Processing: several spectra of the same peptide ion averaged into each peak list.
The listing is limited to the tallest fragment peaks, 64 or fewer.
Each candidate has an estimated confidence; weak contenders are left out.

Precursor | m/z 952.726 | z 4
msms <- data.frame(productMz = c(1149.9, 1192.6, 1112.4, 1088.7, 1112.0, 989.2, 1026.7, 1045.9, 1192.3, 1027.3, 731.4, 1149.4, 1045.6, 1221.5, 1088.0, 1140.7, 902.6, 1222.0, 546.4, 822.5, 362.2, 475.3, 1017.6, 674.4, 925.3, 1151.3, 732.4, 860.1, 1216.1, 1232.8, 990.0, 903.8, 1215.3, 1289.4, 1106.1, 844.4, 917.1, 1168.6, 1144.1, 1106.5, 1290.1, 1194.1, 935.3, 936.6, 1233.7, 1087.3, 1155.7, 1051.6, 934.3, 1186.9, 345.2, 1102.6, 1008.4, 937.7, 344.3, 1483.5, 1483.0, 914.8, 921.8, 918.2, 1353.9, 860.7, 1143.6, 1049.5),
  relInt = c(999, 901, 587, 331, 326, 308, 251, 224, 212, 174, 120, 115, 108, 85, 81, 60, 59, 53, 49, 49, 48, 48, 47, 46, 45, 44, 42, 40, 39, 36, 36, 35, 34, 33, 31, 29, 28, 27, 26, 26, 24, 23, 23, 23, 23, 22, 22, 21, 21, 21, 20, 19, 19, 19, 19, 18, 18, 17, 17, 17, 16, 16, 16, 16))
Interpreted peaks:
362.2 y3 +QSK
475.3 y4 +I
546.4 y5 +A
674.4 y6 +Q
731.4 y7 +G
844.4 y8 +I
1051.6 b20++
1168.6 b22++ +AY
1232.8 b23++ +Q
1289.4 b24++ +I
989.2 b27+++ +EEE
1026.7 b28+++ +I
1045.9 b29+++ +G
1112.0 b31+++ +QA
1149.9 b32+++ +I
1192.6 b33+++ +Q
1221.5 b34+++ +S
345.2 y3-NH3
Peptide candidates:
1. SLEAVHLAIDAGYHHIDTASAYQIEEEIGQAIQSK, probability 99%
Formula: C167H259N45O57; Monoisotopic mass: 3806.8751 Da; Bonds covered: 12 of 34; Residues whose order the peaks leave open: S1-S20, A21-Y22

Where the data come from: Sample origin: Rattus norvegicus. Fragmentation used: CID. MS2 resolution: low (0.5 m/z tolerance).